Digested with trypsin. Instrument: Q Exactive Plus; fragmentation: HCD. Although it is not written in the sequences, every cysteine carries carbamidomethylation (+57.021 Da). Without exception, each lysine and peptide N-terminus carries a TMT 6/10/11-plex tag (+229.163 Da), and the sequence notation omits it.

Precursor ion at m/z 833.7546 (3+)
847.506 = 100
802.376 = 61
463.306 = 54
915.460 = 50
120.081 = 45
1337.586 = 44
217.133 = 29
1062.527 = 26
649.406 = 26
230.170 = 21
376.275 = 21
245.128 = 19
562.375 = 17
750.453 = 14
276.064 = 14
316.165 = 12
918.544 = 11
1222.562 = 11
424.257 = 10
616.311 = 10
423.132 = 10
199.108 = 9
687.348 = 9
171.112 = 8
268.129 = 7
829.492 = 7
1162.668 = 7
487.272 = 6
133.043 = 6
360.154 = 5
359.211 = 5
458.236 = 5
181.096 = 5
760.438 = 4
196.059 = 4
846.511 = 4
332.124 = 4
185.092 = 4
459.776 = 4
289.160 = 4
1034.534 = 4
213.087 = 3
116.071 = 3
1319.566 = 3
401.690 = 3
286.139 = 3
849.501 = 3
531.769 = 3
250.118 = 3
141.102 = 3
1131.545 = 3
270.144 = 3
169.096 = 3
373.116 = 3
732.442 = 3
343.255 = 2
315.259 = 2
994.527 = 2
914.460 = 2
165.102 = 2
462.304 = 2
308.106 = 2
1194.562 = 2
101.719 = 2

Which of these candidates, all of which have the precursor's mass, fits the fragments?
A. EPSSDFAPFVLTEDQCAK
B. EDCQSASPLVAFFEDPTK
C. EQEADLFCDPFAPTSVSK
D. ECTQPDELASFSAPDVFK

Option C, EQEADLFCDPFAPTSVSK. Matched b and y fragment ions: 2 for A, 2 for B, 19 for C and 2 for D.

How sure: confident
Fragment annotation: 847.51 is y(6), 802.38 is b(5), 463.31 is y(2), 915.46 is b(6), 120.08 is immonium F, 1337.59 is b(9), 217.13 is internal PF-CO, 1062.53 is b(7), 649.41 is y(4), 230.17 is cleaved tag, 376.28 is y(1), 245.13 is internal PF, 562.38 is y(3), 750.45 is y(5), 276.06 is internal CD, 316.17 is internal PFA, 918.54 is y(7), 1222.56 is b(8), 424.26 is y(6) 2+, 616.31 is b(3), 423.13 is internal FCD, 199.11 is internal PT, 687.35 is b(4), 171.11 is internal PT-CO, 268.13 is internal PTS-H2O, 829.49 is y(6)-H2O, 1162.67 is y(9), 487.27 is b(2), 133.04 is immonium C(cam), 360.15 is internal DPF, 359.21 is b(1), 181.10 is internal PT-H2O, 185.09 is internal DP-CO, 459.78 is y(7) 2+, 1034.53 is a(7), 213.09 is internal DP, 1319.57 is b(9)-H2O, 286.14 is internal PTS, 141.10 is internal AP-CO, 270.14 is internal APT, 169.10 is internal AP, 373.12 is internal CDP, 732.44 is y(5)-H2O, 308.11 is internal FC, 1194.56 is a(8)